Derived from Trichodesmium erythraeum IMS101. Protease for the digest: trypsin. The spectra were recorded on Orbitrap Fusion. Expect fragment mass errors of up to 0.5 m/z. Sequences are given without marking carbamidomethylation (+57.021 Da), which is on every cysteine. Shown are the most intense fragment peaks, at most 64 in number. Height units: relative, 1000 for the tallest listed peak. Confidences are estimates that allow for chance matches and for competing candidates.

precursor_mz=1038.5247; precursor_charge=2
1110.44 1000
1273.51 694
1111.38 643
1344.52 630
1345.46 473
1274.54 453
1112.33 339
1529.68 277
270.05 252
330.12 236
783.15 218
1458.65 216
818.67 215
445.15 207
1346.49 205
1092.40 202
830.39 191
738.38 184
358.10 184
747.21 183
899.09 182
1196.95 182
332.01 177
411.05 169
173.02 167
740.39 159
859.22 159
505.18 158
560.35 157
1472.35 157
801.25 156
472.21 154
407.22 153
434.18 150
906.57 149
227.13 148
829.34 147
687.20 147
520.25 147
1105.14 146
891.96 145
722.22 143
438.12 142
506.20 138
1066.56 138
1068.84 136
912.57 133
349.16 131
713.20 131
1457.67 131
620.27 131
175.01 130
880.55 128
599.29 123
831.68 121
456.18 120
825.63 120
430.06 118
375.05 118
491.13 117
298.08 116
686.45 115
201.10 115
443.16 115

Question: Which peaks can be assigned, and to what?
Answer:
mz,ion
175.01,y1 +R
434.18,y4 +STA
620.27,y5 +W
783.15,y6 +Y
912.57,y7 +E
1110.44,y9 +PT
1273.51,y10 +Y
1344.52,y11 +A
1457.67,y12 +I
201.10,b2 +LS
330.12,y3-NH3
1092.40,y9-H2O
270.05,b3-H2O
173.02,a2
520.25,a5
1111.38,y9 isotope
1274.54,y10 isotope
1345.46,y11 isotope

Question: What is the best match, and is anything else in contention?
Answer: LSSIFAIAYPTEYWSTAR 99%

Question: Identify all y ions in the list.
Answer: y1, y4, y5, y6, y7, y9, y10, y11 and y12.

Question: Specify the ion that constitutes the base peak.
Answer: The peak at m/z 1110.44 is y9: the last 9 residues (PTEYWSTAR), charge 1+.

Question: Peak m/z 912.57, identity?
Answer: The peak at m/z 912.57 is the ion y7, which here means the last 7 residues (EYWSTAR), charge 1+.